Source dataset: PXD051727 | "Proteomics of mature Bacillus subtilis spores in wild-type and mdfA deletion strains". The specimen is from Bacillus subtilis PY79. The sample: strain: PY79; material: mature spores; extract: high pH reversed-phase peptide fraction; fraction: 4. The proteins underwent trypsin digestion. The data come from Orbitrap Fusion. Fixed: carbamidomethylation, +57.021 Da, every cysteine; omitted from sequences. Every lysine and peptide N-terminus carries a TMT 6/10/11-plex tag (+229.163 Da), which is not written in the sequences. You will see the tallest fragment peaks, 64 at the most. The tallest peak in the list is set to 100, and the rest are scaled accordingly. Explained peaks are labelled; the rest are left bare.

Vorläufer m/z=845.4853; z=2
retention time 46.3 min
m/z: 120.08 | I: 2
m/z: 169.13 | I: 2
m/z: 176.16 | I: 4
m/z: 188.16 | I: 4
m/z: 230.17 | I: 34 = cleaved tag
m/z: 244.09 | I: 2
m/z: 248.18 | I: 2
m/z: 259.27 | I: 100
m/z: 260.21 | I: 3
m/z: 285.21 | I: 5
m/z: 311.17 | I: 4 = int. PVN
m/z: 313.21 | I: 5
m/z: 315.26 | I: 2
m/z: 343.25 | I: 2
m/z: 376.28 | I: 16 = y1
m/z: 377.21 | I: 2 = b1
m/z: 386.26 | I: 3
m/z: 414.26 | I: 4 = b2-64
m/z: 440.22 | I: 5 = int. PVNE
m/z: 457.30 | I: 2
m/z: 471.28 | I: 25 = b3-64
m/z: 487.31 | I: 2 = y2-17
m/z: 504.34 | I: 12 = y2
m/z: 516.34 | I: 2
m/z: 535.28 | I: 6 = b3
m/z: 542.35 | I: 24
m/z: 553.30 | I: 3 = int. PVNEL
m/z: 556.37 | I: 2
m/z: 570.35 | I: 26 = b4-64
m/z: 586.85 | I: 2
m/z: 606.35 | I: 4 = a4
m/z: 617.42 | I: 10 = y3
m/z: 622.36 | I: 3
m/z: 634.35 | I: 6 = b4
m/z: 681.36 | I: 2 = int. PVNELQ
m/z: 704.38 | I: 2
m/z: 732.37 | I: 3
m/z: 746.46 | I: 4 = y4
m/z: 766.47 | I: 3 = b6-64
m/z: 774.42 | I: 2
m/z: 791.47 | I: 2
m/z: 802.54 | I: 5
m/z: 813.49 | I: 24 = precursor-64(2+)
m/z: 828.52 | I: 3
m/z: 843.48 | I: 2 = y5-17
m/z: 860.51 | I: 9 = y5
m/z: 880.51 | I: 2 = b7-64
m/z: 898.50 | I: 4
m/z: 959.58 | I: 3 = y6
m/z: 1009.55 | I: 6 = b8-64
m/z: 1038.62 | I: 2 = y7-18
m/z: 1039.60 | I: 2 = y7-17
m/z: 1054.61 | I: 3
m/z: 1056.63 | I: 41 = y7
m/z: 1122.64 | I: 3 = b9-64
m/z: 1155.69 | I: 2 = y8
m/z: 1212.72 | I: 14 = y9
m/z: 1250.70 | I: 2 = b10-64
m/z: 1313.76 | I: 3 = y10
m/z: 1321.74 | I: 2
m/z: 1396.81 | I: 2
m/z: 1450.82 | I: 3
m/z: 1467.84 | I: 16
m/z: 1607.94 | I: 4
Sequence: M(+15.99)TGVPVNELQK
Est. probability: 0.99
Elemental formula: C68[13C]8H130N16[15N]2O22S | Monoisotopic mass: 1688.9537 Da | Mass error: +1.4 ppm | Share of listed intensity explained: 56% | Bond coverage: 10 of 10 | From protein: ADP-dependent (S)-NAD(P)H-hydrate dehydratase (nnrD, P94368) | Position in protein: 156-166 | Measured neutral mass: 1688.956 Da | Order not fixed by the main ion series: none